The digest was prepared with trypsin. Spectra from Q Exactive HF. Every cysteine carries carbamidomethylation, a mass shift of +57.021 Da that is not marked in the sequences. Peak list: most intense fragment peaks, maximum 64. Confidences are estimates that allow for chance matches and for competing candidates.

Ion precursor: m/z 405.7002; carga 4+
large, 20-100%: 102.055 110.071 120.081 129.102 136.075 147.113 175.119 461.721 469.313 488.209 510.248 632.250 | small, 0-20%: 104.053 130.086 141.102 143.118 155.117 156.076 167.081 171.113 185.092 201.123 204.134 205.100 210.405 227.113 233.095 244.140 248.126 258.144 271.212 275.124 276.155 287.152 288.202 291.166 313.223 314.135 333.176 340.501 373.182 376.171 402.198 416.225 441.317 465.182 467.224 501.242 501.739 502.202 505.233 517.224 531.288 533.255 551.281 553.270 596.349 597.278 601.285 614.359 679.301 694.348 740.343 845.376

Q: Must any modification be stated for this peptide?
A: None.

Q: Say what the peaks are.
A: immonium E = 102.06, immonium Y = 136.08, y1 = 175.12, b2-NH3 = 227.11, b2 = 244.14, y8^3 = 340.50, b3 = 373.18, y7^2 = 461.72, y3 = 467.22, b4 = 488.21, y8-H2O^2 = 501.24, y8-NH3^2 = 501.74, y8^2 = 510.25, int(PSRPD) = 553.27, y5 = 679.30

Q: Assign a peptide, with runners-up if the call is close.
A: SREDIPSRPDYER
Posterior probability: 99%

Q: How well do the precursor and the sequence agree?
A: The computed m/z is 405.6998; the error is therefore +1.1 ppm.

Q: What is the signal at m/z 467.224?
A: The signal at m/z 467.224 corresponds to y3, namely the last 3 residues (YER), charge 1+.

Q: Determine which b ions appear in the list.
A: b2, b3 and b4.